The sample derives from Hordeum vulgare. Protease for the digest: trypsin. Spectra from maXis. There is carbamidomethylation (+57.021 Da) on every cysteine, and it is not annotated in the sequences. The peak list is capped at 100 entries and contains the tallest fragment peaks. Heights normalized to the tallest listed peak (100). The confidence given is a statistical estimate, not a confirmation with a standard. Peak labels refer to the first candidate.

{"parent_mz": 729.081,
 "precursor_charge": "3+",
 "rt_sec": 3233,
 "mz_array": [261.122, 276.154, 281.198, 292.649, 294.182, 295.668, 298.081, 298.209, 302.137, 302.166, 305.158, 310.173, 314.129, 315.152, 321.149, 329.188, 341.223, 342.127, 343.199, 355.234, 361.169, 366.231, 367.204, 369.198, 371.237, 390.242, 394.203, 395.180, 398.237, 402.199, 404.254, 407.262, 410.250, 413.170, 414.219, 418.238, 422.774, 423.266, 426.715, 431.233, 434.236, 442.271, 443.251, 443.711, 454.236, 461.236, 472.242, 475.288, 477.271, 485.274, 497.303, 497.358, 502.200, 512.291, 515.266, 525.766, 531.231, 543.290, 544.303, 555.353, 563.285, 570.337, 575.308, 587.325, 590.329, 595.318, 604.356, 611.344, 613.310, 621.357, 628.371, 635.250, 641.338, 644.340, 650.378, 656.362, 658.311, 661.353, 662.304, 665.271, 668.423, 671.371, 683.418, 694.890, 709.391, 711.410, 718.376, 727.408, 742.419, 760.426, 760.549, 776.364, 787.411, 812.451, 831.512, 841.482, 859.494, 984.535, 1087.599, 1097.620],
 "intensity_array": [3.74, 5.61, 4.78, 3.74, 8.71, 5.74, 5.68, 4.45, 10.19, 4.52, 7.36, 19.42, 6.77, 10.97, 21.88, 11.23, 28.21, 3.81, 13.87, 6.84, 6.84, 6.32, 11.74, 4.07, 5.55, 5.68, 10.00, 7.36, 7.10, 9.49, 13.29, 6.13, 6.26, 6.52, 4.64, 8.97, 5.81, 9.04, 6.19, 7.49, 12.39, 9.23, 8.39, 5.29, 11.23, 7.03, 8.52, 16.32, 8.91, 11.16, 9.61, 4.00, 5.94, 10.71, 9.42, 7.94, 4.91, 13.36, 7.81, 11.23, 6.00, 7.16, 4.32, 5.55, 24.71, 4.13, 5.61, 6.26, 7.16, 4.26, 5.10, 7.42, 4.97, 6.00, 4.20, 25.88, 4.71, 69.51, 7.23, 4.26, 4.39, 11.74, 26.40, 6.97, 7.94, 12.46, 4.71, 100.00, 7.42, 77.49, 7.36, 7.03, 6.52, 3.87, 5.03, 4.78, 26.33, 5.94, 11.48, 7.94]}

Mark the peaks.
760.426 = y7, 661.353 = y6, 859.494 = y8, 656.362 = b6, 475.288 = y4, 343.199 = b3, 404.254 = y3, 454.236 = b4-18, 485.274 = y9-18(2+), 302.137 = internal-TEA, 472.242 = b4, 1097.620 = b10, 742.419 = y7-18, 984.535 = b9, 276.154 = y2, 628.371 = a6, 841.482 = y8-18

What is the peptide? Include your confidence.
LQTEALKEAITQVVADAKEK (firm, 99%)

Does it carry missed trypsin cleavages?
2 found, after K7 and K18.

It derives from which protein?
Ribosomal protein (LOC123446858, F2E3U8), residues 4 to 23.

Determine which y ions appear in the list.
y2, y3, y4, y6, y7 and y8.